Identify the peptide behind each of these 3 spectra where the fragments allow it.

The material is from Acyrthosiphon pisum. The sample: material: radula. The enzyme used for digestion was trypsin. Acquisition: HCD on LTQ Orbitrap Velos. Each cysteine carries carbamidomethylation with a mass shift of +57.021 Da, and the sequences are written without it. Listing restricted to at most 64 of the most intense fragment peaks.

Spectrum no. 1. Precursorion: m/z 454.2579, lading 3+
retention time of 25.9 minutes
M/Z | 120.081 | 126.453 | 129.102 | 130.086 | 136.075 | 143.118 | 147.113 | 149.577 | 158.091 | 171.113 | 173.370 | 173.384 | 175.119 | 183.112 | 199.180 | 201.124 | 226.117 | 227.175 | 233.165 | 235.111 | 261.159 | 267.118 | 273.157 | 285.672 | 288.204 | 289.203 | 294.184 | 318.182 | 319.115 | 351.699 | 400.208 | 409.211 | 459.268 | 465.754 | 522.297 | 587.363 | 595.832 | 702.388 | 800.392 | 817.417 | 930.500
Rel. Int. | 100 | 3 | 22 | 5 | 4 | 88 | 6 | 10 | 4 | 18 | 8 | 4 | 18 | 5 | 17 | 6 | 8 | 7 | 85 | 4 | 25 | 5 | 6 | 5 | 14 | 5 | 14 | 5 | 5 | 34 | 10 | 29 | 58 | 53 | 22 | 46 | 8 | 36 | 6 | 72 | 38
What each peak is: 120.081 -> imm(F) | 143.118 -> a2 | 158.091 -> y1-NH3 | 171.113 -> b2 | 175.119 -> y1 | 199.180 -> II-CO internal | 227.175 -> II internal | 233.165 -> LF-CO internal | 261.159 -> LF internal | 285.672 -> y5-NH3 2+ | 288.204 -> y2 | 294.184 -> y5 2+ | 318.182 -> b3 | 351.699 -> y6 2+ | 400.208 -> y7-H2O 2+ | 409.211 -> y7 2+ | 459.268 -> y4 | 465.754 -> y8 2+ | 522.297 -> y9 2+ | 587.363 -> y5 | 595.832 -> y10 2+ | 702.388 -> y6 | 800.392 -> y7-NH3 | 817.417 -> y7 | 930.500 -> y8
Top hit: GLFIIDDKGNLR
Estimated confidence: high, 99%
Close rivals: n/a

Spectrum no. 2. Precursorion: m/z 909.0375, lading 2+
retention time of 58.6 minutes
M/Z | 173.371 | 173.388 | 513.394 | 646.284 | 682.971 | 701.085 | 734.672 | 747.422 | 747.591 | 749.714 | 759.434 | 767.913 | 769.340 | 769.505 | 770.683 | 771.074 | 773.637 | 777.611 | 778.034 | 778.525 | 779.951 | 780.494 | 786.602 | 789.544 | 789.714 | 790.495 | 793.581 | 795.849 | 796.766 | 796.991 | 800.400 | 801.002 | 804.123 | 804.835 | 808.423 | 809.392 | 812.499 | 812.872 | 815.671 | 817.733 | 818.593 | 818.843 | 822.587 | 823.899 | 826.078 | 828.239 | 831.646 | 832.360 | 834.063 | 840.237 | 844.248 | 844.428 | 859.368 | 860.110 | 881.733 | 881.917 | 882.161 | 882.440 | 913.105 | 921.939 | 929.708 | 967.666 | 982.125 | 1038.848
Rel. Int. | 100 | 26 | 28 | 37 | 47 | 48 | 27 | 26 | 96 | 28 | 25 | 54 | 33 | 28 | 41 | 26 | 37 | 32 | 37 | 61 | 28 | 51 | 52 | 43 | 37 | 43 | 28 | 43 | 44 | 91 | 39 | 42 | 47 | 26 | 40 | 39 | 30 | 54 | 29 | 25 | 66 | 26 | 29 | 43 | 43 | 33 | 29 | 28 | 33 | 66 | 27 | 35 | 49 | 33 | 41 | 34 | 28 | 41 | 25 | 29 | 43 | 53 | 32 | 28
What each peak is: -
Top hit: no peptide assigned

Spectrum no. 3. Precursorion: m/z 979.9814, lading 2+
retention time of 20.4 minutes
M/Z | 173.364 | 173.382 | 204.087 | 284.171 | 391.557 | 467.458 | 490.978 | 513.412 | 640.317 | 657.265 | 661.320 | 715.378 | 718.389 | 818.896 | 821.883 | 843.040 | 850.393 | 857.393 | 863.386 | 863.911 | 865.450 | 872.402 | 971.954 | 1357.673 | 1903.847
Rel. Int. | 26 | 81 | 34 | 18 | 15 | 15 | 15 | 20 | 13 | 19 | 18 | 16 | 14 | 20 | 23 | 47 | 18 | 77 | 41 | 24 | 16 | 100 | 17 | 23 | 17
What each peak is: -
Top hit: none found